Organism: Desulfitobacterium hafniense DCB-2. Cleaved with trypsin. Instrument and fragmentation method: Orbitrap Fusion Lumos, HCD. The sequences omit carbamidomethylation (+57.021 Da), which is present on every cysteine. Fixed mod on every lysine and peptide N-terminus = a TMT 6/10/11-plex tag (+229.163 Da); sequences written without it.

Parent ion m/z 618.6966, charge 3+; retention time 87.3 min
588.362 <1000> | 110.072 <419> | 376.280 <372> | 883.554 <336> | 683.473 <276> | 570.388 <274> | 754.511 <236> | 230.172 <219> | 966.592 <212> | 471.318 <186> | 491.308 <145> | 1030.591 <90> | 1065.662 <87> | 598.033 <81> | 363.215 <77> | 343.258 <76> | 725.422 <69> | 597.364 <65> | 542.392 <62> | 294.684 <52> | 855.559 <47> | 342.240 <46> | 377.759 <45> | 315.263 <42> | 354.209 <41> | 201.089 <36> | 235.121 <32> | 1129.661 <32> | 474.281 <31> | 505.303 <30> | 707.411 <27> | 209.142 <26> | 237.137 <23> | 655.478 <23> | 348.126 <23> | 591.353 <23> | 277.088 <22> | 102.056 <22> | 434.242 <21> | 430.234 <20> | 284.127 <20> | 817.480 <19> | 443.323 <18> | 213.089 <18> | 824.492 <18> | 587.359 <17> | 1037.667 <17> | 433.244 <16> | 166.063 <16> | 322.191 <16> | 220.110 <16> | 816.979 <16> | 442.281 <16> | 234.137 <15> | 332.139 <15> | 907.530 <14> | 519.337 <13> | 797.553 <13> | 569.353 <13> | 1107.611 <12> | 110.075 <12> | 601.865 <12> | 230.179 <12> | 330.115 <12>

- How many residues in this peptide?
  It contains 12 residues.

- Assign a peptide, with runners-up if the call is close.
  LQVLAEM(ox)VHPDK
Reliability: very strong, 99%

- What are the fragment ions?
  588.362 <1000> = y3 | 110.072 <419> = imm. H | 376.280 <372> = y1 | 883.554 <336> = b6 | 683.473 <276> = b4 | 570.388 <274> = b3 | 754.511 <236> = b5 | 230.172 <219> = tag ion | 966.592 <212> = b7-CH4SO | 471.318 <186> = b2 | 491.308 <145> = y2 | 1030.591 <90> = b7 | 1065.662 <87> = b8-CH4SO | 598.033 <81> = unknown | 363.215 <77> = y4++ | 343.258 <76> = b1 | 725.422 <69> = y4 | 597.364 <65> = precursor-CH4SO+++ | 542.392 <62> = a3 | 294.684 <52> = y3++ | 855.559 <47> = a6 | 342.240 <46> = unknown | 377.759 <45> = unknown | 315.263 <42> = a1 | 354.209 <41> = y4-H2O++ | 201.089 <36> = internal-AE | 235.121 <32> = internal-HP | 1129.661 <32> = b8 | 474.281 <31> = y2-NH3 | 505.303 <30> = unknown | 707.411 <27> = y4-H2O | 209.142 <26> = internal-VH-CO | 237.137 <23> = internal-VH | 655.478 <23> = a4 | 348.126 <23> = internal-AEM(ox) | 591.353 <23> = unknown | 277.088 <22> = internal-EM(ox) | 102.056 <22> = imm. E | 434.242 <21> = unknown | 430.234 <20> = unknown | 284.127 <20> = unknown | 817.480 <19> = unknown | 443.323 <18> = a2 | 213.089 <18> = internal-PD | 824.492 <18> = y5 | 587.359 <17> = unknown | 1037.667 <17> = unknown | 433.244 <16> = unknown | 166.063 <16> = unknown | 322.191 <16> = unknown | 220.110 <16> = unknown | 816.979 <16> = unknown | 442.281 <16> = unknown | 234.137 <15> = unknown | 332.139 <15> = unknown | 907.530 <14> = y6-CH4SO | 519.337 <13> = unknown | 797.553 <13> = unknown | 569.353 <13> = unknown | 1107.611 <12> = y8-CH4SO | 110.075 <12> = unknown | 601.865 <12> = unknown | 230.179 <12> = unknown | 330.115 <12> = internal-AEM(ox)-H2O

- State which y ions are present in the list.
  y1, y2, y3, y4 and y5.

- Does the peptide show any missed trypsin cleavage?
  No missed cleavages.

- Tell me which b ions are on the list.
  b1, b2, b3, b4, b5, b6, b7 and b8.

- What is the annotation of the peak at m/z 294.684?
  Identity of m/z 294.684: y3++ - the last 3 residues (PDK), charge 2+.